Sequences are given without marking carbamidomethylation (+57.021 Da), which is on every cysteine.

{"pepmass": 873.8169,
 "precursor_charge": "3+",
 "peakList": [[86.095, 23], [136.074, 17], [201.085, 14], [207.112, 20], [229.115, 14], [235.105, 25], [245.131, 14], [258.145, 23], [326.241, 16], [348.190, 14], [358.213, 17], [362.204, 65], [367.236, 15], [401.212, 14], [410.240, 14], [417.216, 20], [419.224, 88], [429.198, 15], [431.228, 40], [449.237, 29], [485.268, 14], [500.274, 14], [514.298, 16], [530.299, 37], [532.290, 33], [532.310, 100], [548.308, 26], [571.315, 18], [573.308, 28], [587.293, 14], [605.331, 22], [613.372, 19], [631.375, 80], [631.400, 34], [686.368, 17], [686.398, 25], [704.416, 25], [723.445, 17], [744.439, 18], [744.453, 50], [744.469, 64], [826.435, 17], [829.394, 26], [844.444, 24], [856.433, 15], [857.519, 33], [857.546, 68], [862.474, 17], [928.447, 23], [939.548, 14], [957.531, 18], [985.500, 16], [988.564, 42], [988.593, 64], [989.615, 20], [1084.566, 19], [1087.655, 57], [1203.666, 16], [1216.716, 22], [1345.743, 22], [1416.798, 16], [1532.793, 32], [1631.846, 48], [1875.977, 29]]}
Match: YALTVGVGTLLDAEEVMILVLGSQK (99%)
PTMs: none
Precursor mass error: +1.8 ppm
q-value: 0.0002
Annotated peaks: 86.10 (imm L/I) | 136.07 (imm Y) | 201.09 (internal-AE) | 207.11 (a2) | 235.11 (b2) | 245.13 (internal-MI) | 258.15 (y2-17) | 348.19 (b3) | 362.20 (y3) | 401.21 (y4-18) | 419.22 (y4) | 429.20 (internal-LDAE) | 431.23 (b4-18) | 449.24 (b4) | 514.30 (y5-18) | 530.30 (b5-18) | 532.31 (y5) | 548.31 (b5) | 605.33 (b6) | 613.37 (y6-18) | 631.38 (y6) | 686.40 (b7-18) | 744.47 (y7) | 844.44 (b9-18) | 857.55 (y8) | 862.47 (b9) | 957.53 (b10-18) | 988.59 (y9) | 1087.66 (y10) | 1203.67 (b12) | 1216.72 (y11) | 1345.74 (y12) | 1416.80 (y13) | 1532.79 (b15) | 1631.85 (b16) | 1875.98 (b18)

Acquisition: The sample was obtained from Escherichia coli. Digested with trypsin. Acquired on TripleTOF 5600.